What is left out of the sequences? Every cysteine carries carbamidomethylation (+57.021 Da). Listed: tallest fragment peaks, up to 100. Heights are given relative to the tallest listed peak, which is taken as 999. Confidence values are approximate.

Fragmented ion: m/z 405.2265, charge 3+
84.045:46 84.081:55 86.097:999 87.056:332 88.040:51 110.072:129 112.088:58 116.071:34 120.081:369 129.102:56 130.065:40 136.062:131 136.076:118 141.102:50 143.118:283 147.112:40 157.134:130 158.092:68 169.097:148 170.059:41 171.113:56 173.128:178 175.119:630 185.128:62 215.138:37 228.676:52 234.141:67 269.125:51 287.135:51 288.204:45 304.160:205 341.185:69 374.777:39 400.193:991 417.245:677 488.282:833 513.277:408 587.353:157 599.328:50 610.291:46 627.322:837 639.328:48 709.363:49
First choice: RAGDLNVALER (very high)
Mods: none | Monoisotopic mass: 1212.6575 Da | Error: +0.2 ppm | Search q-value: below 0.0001 | Protein: Intermediate filament-like cell shape determinant creS (creS, A0A0H3CD98)
Fragment assignments: 84.045 is imm E-18, 86.097 is imm L/I, 87.056 is imm N, 88.040 is imm D, 112.088 is imm R-17, 143.118 is internal-VA-28, 157.134 is internal-AL-28, 158.092 is y1-17, 171.113 is internal-VA, 175.119 is y1, 185.128 is internal-AL, 287.135 is y2-17, 304.160 is y2, 400.193 is b4, 417.245 is y3, 488.282 is y4, 513.277 is b5, 587.353 is y5, 599.328 is a6, 610.291 is b6-17, 627.322 is b6, 709.363 is b7-17

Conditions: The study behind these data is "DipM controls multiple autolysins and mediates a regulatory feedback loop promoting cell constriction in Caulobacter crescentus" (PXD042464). Sample species: Caulobacter vibrioides. The study maps protein interaction partners of the cell-division regulator DipM and its autolysin targets in Caulobacter crescentus by crosslinking co-immunoprecipitation and mass spectrometry. These runs belong to the SdpA-FLAG bait experiment, in which the FLAG-tagged lytic transglycosylase SdpA is compared with an untagged SdpA control strain. Recorded for this sample: strain: NA1000 derivative; material: cells; extract: anti-FLAG co-immunoprecipitation after formaldehyde crosslinking. The digest was prepared with trypsin. Setup: Q Exactive Plus, HCD.